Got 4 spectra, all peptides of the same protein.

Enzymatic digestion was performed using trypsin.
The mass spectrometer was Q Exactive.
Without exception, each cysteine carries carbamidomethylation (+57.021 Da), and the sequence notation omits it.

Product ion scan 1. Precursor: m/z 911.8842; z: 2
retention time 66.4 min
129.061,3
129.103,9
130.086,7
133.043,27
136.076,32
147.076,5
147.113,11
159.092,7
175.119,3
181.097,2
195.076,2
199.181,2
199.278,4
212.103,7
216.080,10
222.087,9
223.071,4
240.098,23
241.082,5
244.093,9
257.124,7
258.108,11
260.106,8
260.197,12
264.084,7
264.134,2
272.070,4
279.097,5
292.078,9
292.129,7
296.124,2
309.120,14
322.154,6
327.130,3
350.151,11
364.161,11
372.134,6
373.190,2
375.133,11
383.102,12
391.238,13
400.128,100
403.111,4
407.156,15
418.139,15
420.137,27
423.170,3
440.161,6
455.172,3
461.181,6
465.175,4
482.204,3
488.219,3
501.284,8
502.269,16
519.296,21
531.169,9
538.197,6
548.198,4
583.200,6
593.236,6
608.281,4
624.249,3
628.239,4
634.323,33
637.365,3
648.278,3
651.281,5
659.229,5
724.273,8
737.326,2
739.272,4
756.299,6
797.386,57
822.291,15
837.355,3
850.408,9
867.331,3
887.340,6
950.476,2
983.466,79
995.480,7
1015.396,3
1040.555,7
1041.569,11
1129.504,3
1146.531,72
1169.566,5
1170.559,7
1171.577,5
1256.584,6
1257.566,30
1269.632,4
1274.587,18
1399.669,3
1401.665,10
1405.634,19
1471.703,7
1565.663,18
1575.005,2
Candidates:
1) EQCMQYWYDQMLK [99%]
Peaks accounted for: y(1)-H2O at 129.103 | y(1)-NH3 at 130.086 | Imm-C(cam) at 133.043 | Imm-Y at 136.076 | y(1) at 147.113 | Imm-W at 159.092 | b(2)-H2O at 240.098 | b(2)-NH3 at 241.082 | internal-DQ at 244.093 | b(2) at 258.108 | internal-MQ at 260.106 | y(2) at 260.197 | internal-CM-CO at 264.084 | internal-QY-CO at 264.134 | internal-YD at 279.097 | internal-CM at 292.078 | internal-QY at 292.129 | internal-YW-CO at 322.154 | internal-YW at 350.151 | internal-QML at 373.190 | internal-DQM at 375.133 | y(3) at 391.238 | b(3)-H2O at 400.128 | internal-YDQ at 407.156 | b(3) at 418.139 | internal-QCM at 420.137 | internal-MQY at 423.170 | internal-WYD at 465.175 | internal-DQML at 488.219 | y(4)-H2O at 501.284 | y(4)-NH3 at 502.269 | y(4) at 519.296 | b(4)-H2O at 531.169 | internal-YDQM at 538.197 | internal-QCMQ at 548.198 | internal-CMQY at 583.200 | internal-WYDQ at 593.236 | internal-YWYD at 628.239 | y(5) at 634.323 | b(5)-H2O at 659.229 | y(6) at 797.386 | b(6)-H2O at 822.291 | y(7) at 983.466 | y(8)-NH3 at 1129.504 | y(8) at 1146.531 | y(9)-H2O at 1256.584 | y(9)-NH3 at 1257.566 | y(9) at 1274.587 | y(10) at 1405.634 | y(11) at 1565.663
Probably co-isolated: AAYQTIATHLSTLENDSSQHAMVGYVLENTMSR, charge 4, m/z 910.44; its peaks: y(1) at 175.119 | y(5) at 608.281 | y(6) at 737.326 | y(7) at 850.408 | y(10) at 1169.566 | y(12) at 1399.669

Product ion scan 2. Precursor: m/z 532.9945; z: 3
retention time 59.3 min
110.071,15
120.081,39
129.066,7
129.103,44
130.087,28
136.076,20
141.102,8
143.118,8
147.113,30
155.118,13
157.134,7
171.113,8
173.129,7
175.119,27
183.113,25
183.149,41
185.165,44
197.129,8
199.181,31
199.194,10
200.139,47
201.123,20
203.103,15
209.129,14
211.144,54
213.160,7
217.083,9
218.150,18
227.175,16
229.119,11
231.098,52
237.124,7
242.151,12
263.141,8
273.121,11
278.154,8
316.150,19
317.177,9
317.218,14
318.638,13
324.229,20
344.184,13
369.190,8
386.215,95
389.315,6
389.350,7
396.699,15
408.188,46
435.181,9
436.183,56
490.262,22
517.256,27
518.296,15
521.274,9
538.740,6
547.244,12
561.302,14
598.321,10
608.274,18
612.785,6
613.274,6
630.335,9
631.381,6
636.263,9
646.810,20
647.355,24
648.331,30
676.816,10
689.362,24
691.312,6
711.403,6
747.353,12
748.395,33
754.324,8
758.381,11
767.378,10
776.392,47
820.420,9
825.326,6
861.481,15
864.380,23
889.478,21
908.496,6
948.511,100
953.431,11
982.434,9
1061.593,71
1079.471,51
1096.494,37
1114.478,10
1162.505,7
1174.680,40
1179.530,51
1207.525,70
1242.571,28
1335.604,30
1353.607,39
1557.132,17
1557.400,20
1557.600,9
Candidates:
1) VIPLIISLTTENRK [99%]
Peaks accounted for: y(1)-H2O at 129.103 | y(1)-NH3 at 130.087 | y(1) at 147.113 | a(2) at 185.165 | y(3)²⁺ at 209.129 | b(2) at 213.160 | y(6) at 748.395 | y(7) at 861.481 | y(8) at 948.511 | y(9) at 1061.593 | y(10) at 1174.680
Probably co-isolated: VAELQGILGASATVDR, charge 3, m/z 533.96; its peaks: b(2) at 171.113 | y(1) at 175.119 | y(4) at 490.262 | y(5) at 561.302 | b(6) at 598.321 | y(6) at 648.331 | b(7) at 711.403 | y(8) at 776.392 | y(9) at 889.478

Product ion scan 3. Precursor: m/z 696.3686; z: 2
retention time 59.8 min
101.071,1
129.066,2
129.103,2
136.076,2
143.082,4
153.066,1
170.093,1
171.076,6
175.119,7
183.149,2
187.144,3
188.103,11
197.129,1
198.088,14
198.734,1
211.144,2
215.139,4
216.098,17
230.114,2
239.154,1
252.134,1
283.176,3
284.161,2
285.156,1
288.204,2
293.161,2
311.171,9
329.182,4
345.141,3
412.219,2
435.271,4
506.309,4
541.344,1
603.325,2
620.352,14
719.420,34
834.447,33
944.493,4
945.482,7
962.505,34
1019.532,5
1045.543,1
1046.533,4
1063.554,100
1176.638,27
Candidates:
1) NTITQDVNAFIR [99%]
Peaks accounted for: Imm-Q at 101.071 | y(1) at 175.119 | internal-TI-CO at 187.144 | a(2) at 188.103 | internal-TI-H2O at 197.129 | b(2)-H2O at 198.088 | internal-TI at 215.139 | b(2) at 216.098 | internal-TQ at 230.114 | internal-VNA at 285.156 | y(2) at 288.204 | b(3)-H2O at 311.171 | b(3) at 329.182 | internal-TQD at 345.141 | b(4)-H2O at 412.219 | y(3) at 435.271 | y(4) at 506.309 | y(5)-NH3 at 603.325 | y(5) at 620.352 | y(6) at 719.420 | y(7) at 834.447 | y(8)-H2O at 944.493 | y(8)-NH3 at 945.482 | y(8) at 962.505 | y(9)-H2O at 1045.543 | y(9)-NH3 at 1046.533 | y(9) at 1063.554 | y(10) at 1176.638

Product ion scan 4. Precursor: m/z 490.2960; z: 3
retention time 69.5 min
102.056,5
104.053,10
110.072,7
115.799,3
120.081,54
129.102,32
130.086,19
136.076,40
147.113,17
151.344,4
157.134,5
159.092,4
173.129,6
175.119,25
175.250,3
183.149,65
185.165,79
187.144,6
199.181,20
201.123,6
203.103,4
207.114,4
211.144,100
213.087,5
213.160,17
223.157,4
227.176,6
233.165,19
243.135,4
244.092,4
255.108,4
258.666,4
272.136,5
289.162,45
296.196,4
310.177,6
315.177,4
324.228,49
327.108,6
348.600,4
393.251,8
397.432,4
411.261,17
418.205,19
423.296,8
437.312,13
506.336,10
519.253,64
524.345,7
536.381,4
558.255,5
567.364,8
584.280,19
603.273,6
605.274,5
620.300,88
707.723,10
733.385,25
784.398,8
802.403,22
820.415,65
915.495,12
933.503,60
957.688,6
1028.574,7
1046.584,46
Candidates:
1) VIPLIISLTTENR [99%]
Peaks accounted for: Imm-E at 102.056 | internal-IS-CO at 173.129 | y(1) at 175.119 | internal-IP-CO at 183.149 | a(2) at 185.165 | internal-LI-CO at 199.181 | internal-IS at 201.123 | internal-TT at 203.103 | internal-IP at 211.144 | b(2) at 213.160 | internal-LI at 227.176 | internal-EN at 244.092 | y(2)-NH3 at 272.136 | y(2) at 289.162 | internal-IPL at 324.228 | y(3) at 418.205 | b(4) at 423.296 | internal-IPLI at 437.312 | y(4) at 519.253 | internal-PLIIS at 524.345 | b(5) at 536.381 | y(5)-NH3 at 603.273 | y(5) at 620.300 | y(6) at 733.385 | y(7)-H2O at 802.403 | y(7) at 820.415 | y(8)-H2O at 915.495 | y(8) at 933.503 | y(9)-H2O at 1028.574 | y(9) at 1046.584

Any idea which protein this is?
Uncharacterized protein (FUT82_06750, A0A0B7GW28, Treponema phagedenis).

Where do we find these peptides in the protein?
VIPLIISLTTENR (359-371), VIPLIISLTTENRK (359-372), EQCMQYWYDQMLK (376-388), NTITQDVNAFIR (554-565).

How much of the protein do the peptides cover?
The peptides cover 39 of the 623 residues, i.e. 6%.